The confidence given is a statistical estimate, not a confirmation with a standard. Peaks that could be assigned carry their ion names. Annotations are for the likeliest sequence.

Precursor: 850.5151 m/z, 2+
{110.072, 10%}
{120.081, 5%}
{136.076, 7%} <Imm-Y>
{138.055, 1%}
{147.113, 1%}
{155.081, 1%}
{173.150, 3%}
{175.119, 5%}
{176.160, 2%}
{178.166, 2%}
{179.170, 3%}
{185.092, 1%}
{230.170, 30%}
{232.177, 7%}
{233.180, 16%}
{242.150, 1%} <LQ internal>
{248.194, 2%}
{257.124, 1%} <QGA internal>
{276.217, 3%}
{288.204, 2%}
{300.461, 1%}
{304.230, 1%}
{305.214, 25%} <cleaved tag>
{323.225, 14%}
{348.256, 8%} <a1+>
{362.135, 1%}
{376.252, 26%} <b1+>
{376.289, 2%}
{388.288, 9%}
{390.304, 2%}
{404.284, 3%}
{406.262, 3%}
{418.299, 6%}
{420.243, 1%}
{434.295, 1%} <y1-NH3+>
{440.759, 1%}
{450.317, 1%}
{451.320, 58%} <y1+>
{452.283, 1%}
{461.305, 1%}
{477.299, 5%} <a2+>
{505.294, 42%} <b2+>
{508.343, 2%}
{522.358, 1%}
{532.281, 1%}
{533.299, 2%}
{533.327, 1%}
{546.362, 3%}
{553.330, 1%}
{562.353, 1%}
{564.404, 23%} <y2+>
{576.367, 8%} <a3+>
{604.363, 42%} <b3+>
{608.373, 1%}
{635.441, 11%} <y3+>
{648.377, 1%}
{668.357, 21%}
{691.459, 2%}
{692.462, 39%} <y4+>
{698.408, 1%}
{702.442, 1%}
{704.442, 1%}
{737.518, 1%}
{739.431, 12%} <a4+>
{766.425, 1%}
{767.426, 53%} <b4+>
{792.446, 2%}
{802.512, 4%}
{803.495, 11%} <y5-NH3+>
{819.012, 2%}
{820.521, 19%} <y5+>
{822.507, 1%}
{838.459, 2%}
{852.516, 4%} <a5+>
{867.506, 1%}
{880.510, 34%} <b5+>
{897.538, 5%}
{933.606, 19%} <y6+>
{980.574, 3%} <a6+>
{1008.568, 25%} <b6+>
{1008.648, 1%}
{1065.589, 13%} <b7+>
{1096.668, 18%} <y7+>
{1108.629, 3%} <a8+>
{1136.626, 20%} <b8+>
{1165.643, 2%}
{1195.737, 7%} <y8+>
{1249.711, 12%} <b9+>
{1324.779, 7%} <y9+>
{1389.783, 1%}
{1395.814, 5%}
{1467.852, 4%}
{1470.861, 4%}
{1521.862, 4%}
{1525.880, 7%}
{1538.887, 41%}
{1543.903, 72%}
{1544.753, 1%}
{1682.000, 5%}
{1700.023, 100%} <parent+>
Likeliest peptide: [+304.2071]-AEVYLQGALK[+304.2071]
Certainty: 99%
Modified residues: a TMTpro tag on the N-terminus and a TMTpro tag on K10
Calculated monoisotopic mass: 1699.0166 Da
Mass error: -0.5 ppm
Explained intensity: 65%
Backbone bonds with an ion: 9 of 9
Protein: Trafficking protein particle complex subunit 10 (TRAPPC10, A0A9F2QWF3)
Precursor neutral mass: 1699.016 Da

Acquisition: Organism of origin: Python bivittatus. Experimental condition: material: heart ventricle tissue; mixed: pooled feeding timepoints (TMT multiplex). Digestion was done with trypsin. Instrument = Q Exactive HF-X. Multiply charged fragments may be listed at their singly charged m/z, since the data were charge-deconvoluted.